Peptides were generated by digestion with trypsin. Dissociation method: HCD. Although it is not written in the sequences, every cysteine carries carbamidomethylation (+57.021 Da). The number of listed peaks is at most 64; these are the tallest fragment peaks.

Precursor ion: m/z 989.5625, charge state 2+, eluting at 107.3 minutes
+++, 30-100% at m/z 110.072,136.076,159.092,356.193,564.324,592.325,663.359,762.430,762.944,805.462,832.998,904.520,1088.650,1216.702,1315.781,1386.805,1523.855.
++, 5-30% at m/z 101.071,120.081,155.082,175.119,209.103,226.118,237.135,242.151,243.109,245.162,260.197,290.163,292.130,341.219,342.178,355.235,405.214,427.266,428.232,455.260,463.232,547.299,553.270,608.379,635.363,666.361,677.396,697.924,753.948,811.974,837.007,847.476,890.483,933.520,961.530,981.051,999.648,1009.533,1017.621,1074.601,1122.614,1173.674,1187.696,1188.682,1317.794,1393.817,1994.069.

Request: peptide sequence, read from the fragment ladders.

The precursor m/z of 989.5625 at charge 2+ translates to a neutral mass of 1977.110 Da.

y ions read from the C-terminal end; the starting point is water plus a proton (19.018):
y1 175.119: +156.101 = R
y? 564.324: +389.205 = a gap that this step does not resolve
y? 677.396: +113.072 = L/I
y? 805.462: +128.066 = Q
y? 904.520: +99.058 = V
y? 1017.621: +113.101 = L/I
y? 1088.650: +71.029 = A
y? 1216.702: +128.052 = Q
y? 1315.781: +99.079 = V
y? 1386.805: +71.024 = A
y? 1523.855: +137.050 = H
Remaining mass between the last y ion and MH+: 454.26 = a gap that this step does not resolve

b ladder (N-terminus first), start = proton (1.007):
b? 356.193: +355.186 = a gap that this step does not resolve
b? 455.260: +99.067 = V
b? 592.325: +137.065 = H
b? 663.359: +71.034 = A
b? 762.430: +99.071 = V
b? 890.483: +128.053 = Q
b? 961.530: +71.047 = A
b? 1074.601: +113.071 = L/I
b? 1173.674: +99.073 = V

These singly charged ions give only part of the sequence: <gap 355.186>VHAVQALVQL<gap 389.205>R. Leu and Ile weigh the same, so both are written L.

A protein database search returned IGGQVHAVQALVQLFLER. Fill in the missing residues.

Gap 355.186 -> IGGQ (355.186)
Gap 389.205 -> FLE (389.195)
The whole peptide comes to 1977.116 Da, against 1977.110 measured.

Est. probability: 0.99
Peak labels:
101.071  immonium Q
110.072  immonium H
120.081  immonium F
175.119  y1
209.103  internal-HA
237.135  internal-VH
242.151  internal-QL
243.109  internal-GGQ
341.219  internal-LVQ
342.178  internal-GGQV
356.193  b4
427.266  a5
455.260  b5
564.324  y4
592.325  b6
635.363  a7
663.359  b7
677.396  y5
762.430  b8
805.462  y6
811.974  y14^2
890.483  b9
904.520  y7
933.520  a10
961.530  b10
981.051  p-NH3^2
1017.621  y8
1074.601  b11
1088.650  y9
1173.674  b12
1216.702  y10
1315.781  y11
1386.805  y12
1523.855  y13